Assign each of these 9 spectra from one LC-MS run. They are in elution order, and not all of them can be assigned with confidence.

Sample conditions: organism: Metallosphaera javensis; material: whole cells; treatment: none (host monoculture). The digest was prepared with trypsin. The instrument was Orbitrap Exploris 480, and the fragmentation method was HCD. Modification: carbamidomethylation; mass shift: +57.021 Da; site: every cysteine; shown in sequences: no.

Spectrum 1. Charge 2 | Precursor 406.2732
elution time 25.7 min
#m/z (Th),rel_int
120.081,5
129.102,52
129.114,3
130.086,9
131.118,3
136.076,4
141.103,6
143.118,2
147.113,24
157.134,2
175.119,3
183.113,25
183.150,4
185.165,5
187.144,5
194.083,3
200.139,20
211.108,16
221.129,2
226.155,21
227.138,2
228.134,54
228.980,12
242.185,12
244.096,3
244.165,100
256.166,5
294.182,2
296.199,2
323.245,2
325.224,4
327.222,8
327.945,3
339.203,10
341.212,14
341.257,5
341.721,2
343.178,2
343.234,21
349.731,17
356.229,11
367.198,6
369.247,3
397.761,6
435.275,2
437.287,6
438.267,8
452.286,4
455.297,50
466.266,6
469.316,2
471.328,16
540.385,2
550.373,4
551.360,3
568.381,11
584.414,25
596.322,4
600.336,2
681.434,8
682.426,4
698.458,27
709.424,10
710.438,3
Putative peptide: KLNVIPK
P(correct): 65%
Runners-up: LKNVIPK (10%); something unlisted (25%)
Peak identities under the best match: 129.102 y1-H2O, 130.086 y1-NH3, 147.113 y1, 226.155 y2-H2O, 227.138 y2-NH3, 242.185 b2, 244.165 y2, 339.203 b3-NH3, 356.229 b3, 397.761 precursor-NH3++, 437.287 b4-H2O, 438.267 b4-NH3, 455.297 b4, 540.385 a5, 550.373 b5-H2O, 551.360 b5-NH3, 568.381 b5

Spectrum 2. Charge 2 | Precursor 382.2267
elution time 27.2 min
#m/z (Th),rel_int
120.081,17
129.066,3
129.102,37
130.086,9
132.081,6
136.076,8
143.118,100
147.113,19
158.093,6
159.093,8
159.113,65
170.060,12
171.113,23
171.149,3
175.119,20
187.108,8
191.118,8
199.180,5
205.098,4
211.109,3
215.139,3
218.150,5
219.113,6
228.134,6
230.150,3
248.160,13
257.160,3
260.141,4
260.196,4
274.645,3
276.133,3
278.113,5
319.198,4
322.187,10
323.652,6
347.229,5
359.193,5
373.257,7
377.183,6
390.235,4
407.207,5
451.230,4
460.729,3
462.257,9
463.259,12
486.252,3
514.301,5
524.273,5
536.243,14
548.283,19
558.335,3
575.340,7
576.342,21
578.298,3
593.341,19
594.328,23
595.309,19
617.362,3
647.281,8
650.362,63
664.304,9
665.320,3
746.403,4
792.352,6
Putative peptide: LGGYVVR
P(correct): 65%
Runners-up: something unlisted (35%)
Peak identities: 136.076 imm(Y), 143.118 a2, 158.093 y1-NH3, 171.113 b2, 175.119 y1, 228.134 b3, 257.160 y2-NH3, 278.113 GGY internal, 373.257 y3, 377.183 GGYV internal, 593.341 y5, 650.362 y6

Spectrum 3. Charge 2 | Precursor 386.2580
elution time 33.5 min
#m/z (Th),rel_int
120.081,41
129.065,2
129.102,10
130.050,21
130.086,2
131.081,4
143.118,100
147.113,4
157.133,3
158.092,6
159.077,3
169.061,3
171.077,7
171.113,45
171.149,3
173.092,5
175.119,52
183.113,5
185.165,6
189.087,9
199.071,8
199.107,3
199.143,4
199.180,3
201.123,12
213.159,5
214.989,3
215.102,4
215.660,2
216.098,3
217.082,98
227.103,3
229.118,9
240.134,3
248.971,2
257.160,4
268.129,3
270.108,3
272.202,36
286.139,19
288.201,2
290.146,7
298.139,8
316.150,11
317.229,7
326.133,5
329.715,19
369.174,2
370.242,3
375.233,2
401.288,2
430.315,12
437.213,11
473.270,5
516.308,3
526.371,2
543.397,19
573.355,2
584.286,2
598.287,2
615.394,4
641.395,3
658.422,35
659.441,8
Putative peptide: unidentified

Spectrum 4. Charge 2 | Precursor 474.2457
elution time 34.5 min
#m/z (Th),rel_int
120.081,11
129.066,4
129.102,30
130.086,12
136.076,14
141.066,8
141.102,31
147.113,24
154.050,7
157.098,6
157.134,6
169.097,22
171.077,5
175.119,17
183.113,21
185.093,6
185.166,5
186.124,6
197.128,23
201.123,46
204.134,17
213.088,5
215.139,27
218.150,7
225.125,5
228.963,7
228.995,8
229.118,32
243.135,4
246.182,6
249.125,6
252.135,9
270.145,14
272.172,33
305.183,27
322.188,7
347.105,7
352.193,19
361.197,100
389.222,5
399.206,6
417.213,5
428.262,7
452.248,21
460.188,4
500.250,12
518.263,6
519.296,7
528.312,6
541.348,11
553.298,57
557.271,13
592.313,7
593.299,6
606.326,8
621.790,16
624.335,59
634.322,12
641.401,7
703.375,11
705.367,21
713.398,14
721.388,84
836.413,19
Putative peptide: ELADCLVK
P(correct): 85%
Runners-up: something unlisted (15%)
Theoretical neutral mass: 946.4794 Da
Matched intensity: 14%
Peak identities: 129.102 y1-H2O, 130.086 y1-NH3, 147.113 y1, 215.139 a2, 225.125 b2-H2O, 243.135 b2, 246.182 y2, 519.296 y4, 634.322 y5, 705.367 y6

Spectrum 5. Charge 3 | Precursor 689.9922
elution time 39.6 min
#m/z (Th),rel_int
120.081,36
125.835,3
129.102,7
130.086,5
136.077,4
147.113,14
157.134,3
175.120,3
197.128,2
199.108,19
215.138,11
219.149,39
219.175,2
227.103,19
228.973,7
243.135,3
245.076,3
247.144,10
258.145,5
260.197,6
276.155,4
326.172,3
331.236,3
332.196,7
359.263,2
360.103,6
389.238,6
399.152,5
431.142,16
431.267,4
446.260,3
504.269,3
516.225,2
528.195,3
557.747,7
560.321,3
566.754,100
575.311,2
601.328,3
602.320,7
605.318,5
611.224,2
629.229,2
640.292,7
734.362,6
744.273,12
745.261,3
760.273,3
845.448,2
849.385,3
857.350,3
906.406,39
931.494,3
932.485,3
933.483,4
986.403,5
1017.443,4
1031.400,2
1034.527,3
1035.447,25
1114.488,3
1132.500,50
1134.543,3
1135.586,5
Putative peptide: unidentified
Seems to contain ions of: VFPEGDETDLEK, 2+, precursor 689.82. Ions: 147.113 y1, 247.144 b2, 276.155 y2, 389.238 y3, 504.269 y4, 605.318 y5, 849.385 y7, 906.406 y8, 1035.447 y9, 1132.500 y10

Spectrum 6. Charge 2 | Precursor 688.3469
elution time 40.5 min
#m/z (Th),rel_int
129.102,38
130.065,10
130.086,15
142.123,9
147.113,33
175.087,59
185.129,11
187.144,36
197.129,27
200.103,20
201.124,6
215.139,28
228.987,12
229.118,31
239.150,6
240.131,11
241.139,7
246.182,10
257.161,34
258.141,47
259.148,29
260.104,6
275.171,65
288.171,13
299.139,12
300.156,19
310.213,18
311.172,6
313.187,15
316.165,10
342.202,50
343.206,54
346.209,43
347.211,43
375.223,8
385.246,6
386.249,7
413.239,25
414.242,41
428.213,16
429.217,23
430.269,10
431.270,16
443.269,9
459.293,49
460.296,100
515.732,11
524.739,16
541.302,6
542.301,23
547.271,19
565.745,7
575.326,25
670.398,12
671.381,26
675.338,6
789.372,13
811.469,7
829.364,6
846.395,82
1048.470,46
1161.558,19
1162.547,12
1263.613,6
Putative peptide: no peptide assigned

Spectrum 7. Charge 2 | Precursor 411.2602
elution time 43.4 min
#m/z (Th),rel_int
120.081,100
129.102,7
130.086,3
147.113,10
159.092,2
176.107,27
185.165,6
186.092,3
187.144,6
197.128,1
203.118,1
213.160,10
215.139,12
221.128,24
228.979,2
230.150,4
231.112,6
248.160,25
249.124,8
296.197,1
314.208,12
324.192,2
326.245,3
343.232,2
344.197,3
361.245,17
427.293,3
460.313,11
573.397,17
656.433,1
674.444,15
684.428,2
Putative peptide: FTLVITK
P(correct): 98%
Theoretical neutral mass: 820.5058 Da
Matched intensity: 89%
Peak identities: 120.081 imm(F), 129.102 y1-H2O, 130.086 y1-NH3, 147.113 y1, 185.165 LV-CO internal, 187.144 TL-CO internal, 197.128 TL-H2O internal, 213.160 LV internal, 215.139 TL internal, 221.128 a2, 230.150 y2-H2O, 231.112 b2-H2O, 248.160 y2, 249.124 b2, 296.197 TLV-H2O internal, 314.208 TLV internal, 326.245 LVI internal, 343.232 y3-H2O, 344.197 b3-H2O, 361.245 y3, 427.293 TLVI internal, 460.313 y4, 573.397 y5, 656.433 y6-H2O, 674.444 y6

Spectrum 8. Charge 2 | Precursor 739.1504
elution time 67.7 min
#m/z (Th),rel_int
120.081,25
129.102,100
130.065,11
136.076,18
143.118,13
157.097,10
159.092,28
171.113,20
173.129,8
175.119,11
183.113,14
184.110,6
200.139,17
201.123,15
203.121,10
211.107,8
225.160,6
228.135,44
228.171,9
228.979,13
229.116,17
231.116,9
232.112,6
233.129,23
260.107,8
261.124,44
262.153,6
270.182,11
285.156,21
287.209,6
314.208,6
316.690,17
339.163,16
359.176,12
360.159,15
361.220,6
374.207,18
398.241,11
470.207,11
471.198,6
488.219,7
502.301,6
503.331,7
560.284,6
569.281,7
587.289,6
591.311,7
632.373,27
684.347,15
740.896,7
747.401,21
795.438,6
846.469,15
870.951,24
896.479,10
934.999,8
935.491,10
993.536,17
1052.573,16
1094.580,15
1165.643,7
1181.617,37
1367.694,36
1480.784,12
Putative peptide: not identified

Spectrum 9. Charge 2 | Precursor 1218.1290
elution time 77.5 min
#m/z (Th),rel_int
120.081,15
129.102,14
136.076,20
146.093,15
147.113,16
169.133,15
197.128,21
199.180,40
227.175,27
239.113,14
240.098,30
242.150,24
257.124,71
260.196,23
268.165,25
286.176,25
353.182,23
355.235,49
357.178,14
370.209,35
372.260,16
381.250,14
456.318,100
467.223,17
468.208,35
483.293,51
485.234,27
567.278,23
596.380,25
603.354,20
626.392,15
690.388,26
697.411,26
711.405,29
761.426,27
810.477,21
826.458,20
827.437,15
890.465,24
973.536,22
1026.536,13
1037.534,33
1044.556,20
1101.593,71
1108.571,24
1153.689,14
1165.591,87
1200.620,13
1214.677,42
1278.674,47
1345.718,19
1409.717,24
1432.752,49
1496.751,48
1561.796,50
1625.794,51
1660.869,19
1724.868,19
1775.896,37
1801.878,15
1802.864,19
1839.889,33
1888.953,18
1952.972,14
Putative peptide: no confident match